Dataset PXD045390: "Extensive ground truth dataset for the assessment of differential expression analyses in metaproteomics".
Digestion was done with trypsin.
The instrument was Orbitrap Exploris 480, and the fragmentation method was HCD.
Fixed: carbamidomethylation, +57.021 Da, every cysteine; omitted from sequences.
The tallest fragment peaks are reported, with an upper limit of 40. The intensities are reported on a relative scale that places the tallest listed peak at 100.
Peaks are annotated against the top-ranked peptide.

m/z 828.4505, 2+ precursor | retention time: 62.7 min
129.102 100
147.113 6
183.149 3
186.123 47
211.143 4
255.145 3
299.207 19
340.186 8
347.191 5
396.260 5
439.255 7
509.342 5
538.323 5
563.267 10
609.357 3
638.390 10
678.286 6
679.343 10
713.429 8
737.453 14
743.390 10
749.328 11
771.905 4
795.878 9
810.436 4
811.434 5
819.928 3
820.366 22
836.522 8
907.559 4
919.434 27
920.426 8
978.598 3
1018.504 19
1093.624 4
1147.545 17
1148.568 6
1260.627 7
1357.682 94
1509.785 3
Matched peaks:
- 147.113: y1
- 347.191: y3
- 563.267: y5
- 678.286: y6
- 749.328: y7
- 820.366: y8
- 919.434: y9
- 1018.504: y10
- 1147.545: y11
- 1260.627: y12
- 1357.682: y13
- 679.343: y13^2
- 743.390: y14^2
- 771.905: y15^2
- 299.207: b3
- 396.260: b4
- 509.342: b5
- 638.390: b6
- 737.453: b7
- 836.522: b8
- 907.559: b9
- 978.598: b10
- 1093.624: b11
- 1509.785: b15
- 129.102: y1-H2O
- 819.928: precursor-NH3^2
- 183.149: internal PL-CO
- 186.123: internal GK
- 211.143: internal PL
- 340.186: internal PLE
- 439.255: internal PLEV
- 538.323: internal PLEVV
- 609.357: internal PLEVVA
Peptide call: LGKPLEVVAADSEAEK
ID confidence: 99%
Mods: none
Molecular formula: C72H122N18O26
Monoisotopic mass: 1654.8778 Da
Precursor error: +5.2 ppm
Intensity explained: 92%
Backbone bonds with an ion: 13 of 15
Measured neutral mass: 1654.886 Da